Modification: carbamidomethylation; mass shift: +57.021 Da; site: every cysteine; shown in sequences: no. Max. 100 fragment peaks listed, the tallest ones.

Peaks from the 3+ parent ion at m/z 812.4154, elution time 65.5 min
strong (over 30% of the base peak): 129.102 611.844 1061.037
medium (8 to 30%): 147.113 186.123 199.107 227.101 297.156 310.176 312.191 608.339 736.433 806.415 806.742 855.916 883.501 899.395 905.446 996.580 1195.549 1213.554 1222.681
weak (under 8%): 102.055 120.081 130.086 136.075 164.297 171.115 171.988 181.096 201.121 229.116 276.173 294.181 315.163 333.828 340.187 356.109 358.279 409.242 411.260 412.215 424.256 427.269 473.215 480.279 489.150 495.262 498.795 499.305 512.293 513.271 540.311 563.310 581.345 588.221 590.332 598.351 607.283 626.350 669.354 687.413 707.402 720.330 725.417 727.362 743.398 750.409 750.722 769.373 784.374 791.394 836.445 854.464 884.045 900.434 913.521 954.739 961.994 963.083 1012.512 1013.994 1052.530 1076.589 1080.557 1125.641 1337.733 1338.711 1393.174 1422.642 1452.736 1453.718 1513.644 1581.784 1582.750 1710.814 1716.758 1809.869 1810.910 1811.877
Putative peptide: EGKPTIVEEDDPELFKQAVYK
ID confidence: confident, 99%
Modifications: none
Calculated monoisotopic mass: 2434.2268 Da
Explained intensity: 85%
Species: Homo sapiens
Measured neutral mass: 2434.224 Da
Residues the ladder does not order: E1-K3
Fragment assignments: 102.055 (a1), 120.081 (immonium F), 129.102 (y1-H2O), 130.086 (y1-NH3), 136.075 (immonium Y), 147.113 (y1), 181.096 (PT-H2O internal), 186.123 (GK internal), 199.107 (PT internal), 201.121 (VE-CO internal), 227.101 (PE internal), 229.116 (VE internal), 294.181 (PTI-H2O internal), 297.156 (b3-H2O), 310.176 (y2), 312.191 (PTI internal), 315.163 (b3), 340.187 (PEL internal), 409.242 (y3), 411.260 (PTIV internal), 412.215 (b4), 427.269 (KQAV internal), 480.279 (y4), 495.262 (b5-H2O), 498.795 (y8^2), 513.271 (b5), 563.310 (y9^2), 598.351 (a6), 607.283 (b11^2), 608.339 (y5), 611.844 (y10^2), 626.350 (b6), 669.354 (y11^2), 707.402 (b7-H2O), 720.330 (b13^2), 725.417 (b7), 736.433 (y6), 791.394 (y13^2), 806.415 (p-H2O^3), 806.742 (p-NH3^3), 836.445 (b8-H2O), 854.464 (b8), 855.916 (y14^2), 883.501 (y7), 905.446 (y15^2), 961.994 (y16^2), 996.580 (y8), 1012.512 (y17^2), 1013.994 (b18^2), 1052.530 (y18-NH3^2), 1061.037 (y18^2), 1125.641 (y9), 1195.549 (b11-H2O), 1213.554 (b11), 1222.681 (y10), 1422.642 (b13-NH3), 1452.736 (y12), 1581.784 (y13), 1710.814 (y14), 1809.869 (y15)

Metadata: The sample comes from Homo sapiens. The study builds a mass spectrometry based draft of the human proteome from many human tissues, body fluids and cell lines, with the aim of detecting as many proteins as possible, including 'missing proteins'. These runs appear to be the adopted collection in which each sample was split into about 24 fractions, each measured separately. Protease: trypsin. Fragmented using HCD.